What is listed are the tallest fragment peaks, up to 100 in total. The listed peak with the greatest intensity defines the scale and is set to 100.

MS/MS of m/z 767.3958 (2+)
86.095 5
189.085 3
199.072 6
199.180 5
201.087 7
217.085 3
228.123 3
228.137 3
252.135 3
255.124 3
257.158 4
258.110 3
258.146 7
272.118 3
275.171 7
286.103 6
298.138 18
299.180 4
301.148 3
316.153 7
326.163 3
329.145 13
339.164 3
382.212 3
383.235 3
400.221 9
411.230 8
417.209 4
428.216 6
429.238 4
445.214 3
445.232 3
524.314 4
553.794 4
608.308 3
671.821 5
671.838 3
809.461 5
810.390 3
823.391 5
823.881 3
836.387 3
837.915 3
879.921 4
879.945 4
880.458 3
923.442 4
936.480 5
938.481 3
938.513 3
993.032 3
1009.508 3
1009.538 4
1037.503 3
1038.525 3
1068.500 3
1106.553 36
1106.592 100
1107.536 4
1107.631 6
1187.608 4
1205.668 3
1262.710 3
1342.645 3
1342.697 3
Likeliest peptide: AEGAVAVSGM(ox)QLSGLK, about even; else AEAGVPAEFSIWTR, less likely
Another sequence also explains some of the peaks.
Assigned peaks for the leading candidate: immonium L/I = 86.10; b_2 = 201.09; GAV internal = 228.14; b_3 = 258.11; AVS internal = 258.15; b_4 = 329.15; a_5 = 400.22; b_5 = 428.22; y_11(2+) = 553.79; y_9 = 936.48; y_11 = 1106.59; y_12 = 1205.67

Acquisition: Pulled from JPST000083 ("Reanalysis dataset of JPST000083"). Sampled organism(s): Homo sapiens. The digestion used trypsin. Acquired on TripleTOF 5600.